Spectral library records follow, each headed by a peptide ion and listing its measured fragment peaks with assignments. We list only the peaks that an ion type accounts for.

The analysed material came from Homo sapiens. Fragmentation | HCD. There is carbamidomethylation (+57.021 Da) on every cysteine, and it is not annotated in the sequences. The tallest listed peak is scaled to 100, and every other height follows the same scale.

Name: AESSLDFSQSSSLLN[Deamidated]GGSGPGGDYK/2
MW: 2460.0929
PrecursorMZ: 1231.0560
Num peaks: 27
147.113 10 y1
173.092 12 a2
201.087 29 b2
235.107 13 int FS
270.108 14 b3-H2O
288.120 14 b3
310.176 21 y2
316.151 15 int SLD
327.130 17 int PGGD
357.140 30 b4-H2O
403.182 25 int SSLD
482.223 13 y4
539.244 16 y5
585.251 11 b6-H2O
603.261 13 b6
636.299 49 y6
675.305 13 y7-H2O
693.318 56 y7
750.324 15 b7
780.350 25 y8
819.352 13 b8-H2O
837.371 46 b8
894.393 100 y10
1009.420 99 y11
1122.507 46 y12
1322.615 29 y14
1496.682 38 y16
Match probability: 0.99

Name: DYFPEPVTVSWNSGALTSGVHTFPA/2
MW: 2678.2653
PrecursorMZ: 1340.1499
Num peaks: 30
187.108 14 y2
197.129 14 int PV
199.107 19 int PE-CO
227.102 59 int PE
251.102 36 a2
279.097 49 b2
280.165 22 int PVT-H2O
298.175 20 int PVT
324.155 20 int PEP
374.170 15 int FPE
423.224 51 int PEPV
426.165 23 b3
524.271 14 int PEPVT
572.282 25 y5
815.403 16 y8
916.448 23 y9
1014.514 20 y20 2+
1029.534 13 y10
1127.562 21 y22 2+
1157.599 19 y12
1244.625 28 y13
1358.666 38 y14
1544.745 34 y15
1613.778 14 y16-H2O
1614.761 12 y16-NH3
1631.782 100 y16
1730.854 26 y17
1831.896 52 y18
2028.027 54 y20
2254.113 21 y22
Match probability: 0.90